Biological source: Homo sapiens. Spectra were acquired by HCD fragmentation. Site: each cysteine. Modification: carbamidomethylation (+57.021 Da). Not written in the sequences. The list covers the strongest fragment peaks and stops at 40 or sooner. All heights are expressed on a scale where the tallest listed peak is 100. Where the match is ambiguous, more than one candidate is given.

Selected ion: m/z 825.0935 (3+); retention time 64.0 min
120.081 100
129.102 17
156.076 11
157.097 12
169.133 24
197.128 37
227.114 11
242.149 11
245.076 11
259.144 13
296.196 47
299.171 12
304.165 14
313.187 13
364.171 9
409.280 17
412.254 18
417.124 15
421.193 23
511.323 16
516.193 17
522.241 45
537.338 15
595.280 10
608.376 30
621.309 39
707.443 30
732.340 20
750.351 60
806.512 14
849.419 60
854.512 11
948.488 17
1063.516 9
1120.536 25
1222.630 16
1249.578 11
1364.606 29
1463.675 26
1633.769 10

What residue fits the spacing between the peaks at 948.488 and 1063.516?
Delta = 115.028; match: aspartate (D) (residue mass 115.027).

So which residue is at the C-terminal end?
Residue: histidine (H).

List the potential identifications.
GVFPVVIQAVVDEGDVVEVTGHAH
Probability: 0.99

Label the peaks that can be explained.
156.08	y1
227.11	y2
364.17	y3
421.19	y4
522.24	y5
621.31	y6
750.35	y7
849.42	y8
948.49	y9
1063.52	y10
1120.54	y11
1249.58	y12
1364.61	y13
1463.68	y14
732.34	y14 2+
1633.77	y16
157.10	b2
304.17	b3
129.10	a2
169.13	int(PV-CO)
197.13	int(PV)
242.15	int(IQ)
245.08	int(DE)
296.20	int(PVV)
299.17	int(QAV)
313.19	int(IQA)
409.28	int(PVVI)
412.25	int(VIQA)
417.12	int(DEGD)
537.34	int(PVVIQ)
608.38	int(PVVIQA)
120.08	imm. F

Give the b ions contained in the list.
b2 and b3.

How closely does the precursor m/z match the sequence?
m/z (calc) = 825.0956; error = -2.5 ppm.